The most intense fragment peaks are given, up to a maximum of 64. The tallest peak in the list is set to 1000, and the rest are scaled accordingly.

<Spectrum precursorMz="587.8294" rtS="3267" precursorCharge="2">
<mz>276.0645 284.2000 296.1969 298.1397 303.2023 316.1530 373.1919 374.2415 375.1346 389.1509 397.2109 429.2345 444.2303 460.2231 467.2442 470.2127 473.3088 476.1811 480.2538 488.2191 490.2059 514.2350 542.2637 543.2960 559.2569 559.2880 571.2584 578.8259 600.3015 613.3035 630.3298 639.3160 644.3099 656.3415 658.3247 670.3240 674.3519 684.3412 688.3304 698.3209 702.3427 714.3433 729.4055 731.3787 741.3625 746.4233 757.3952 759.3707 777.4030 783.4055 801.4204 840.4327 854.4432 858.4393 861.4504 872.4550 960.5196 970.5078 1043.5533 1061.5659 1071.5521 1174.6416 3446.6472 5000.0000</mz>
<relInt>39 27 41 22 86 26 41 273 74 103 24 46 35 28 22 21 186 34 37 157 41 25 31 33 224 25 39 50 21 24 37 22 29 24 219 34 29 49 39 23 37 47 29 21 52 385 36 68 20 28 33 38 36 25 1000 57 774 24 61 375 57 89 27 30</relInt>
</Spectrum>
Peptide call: LTVDC[Carbamidomethyl]LVAVGK (secure, 99%)
Formula: C51H91N13O16S
Error: +1.3 ppm
Bonds covered: 7 of 10
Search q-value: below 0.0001
Observed mass: 1173.644 Da
Matched peaks:
303.2023,y3+
374.2415,y4+
473.3088,y5+
746.4233,y7+
861.4504,y8+
960.5196,y9+
1061.5659,y10+
429.2345,b4+
702.3427,b6+
801.4204,b7+
872.4550,b8+
1043.5533,y10-H2O+
296.1969,b3-H2O+
571.2584,b5-H2O+
684.3412,b6-H2O+
783.4055,b7-H2O+
854.4432,b8-H2O+
674.3519,a6+
578.8259,precursor-H2O++
276.0645,internal-DC[Carbamidomethyl]
298.1397,internal-TVD-H2O
316.1530,internal-TVD
373.1919,internal-C[Carbamidomethyl]LV
375.1346,internal-VDC[Carbamidomethyl]
389.1509,internal-DC[Carbamidomethyl]L
444.2303,internal-C[Carbamidomethyl]LVA
476.1811,internal-TVDC[Carbamidomethyl]
488.2191,internal-VDC[Carbamidomethyl]L

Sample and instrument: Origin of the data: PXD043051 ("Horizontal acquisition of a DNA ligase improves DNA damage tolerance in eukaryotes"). The sample was sourced from Adineta vaga. Conditions of this sample: material: whole animal soluble protein extract. Digest: trypsin. Spectra from timsTOF Pro.